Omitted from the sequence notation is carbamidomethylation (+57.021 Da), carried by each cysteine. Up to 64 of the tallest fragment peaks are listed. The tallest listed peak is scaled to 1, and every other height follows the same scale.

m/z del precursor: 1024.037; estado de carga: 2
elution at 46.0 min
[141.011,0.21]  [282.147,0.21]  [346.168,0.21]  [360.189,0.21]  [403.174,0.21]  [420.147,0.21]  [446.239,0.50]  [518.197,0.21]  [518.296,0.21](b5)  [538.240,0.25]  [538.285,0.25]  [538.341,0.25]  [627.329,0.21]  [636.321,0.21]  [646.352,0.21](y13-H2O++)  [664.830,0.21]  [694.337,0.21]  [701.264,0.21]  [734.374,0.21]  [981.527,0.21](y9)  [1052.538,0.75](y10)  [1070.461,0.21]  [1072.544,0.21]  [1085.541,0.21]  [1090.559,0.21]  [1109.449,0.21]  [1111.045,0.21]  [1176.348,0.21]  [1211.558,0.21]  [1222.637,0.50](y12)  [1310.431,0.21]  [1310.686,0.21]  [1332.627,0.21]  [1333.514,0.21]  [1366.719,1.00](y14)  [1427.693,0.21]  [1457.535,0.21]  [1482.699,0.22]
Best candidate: IGLFSYGSGLAATLMSMTVK
Probability correct: 0.90
Formula: C92H151N21O27S2 | Theoretical neutral mass: 2046.0530 Da | Precursor neutral mass: 2046.059 Da | Order not fixed by the main ion series: I1-S5, G7-S8, G9-L10, A12-K20

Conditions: The sample: organism: Schwanniomyces etchellsii; strain: CECT 11406; material: yeast cells. The proteins had been digested by trypsin. Analysis was carried out on TripleTOF 6600+.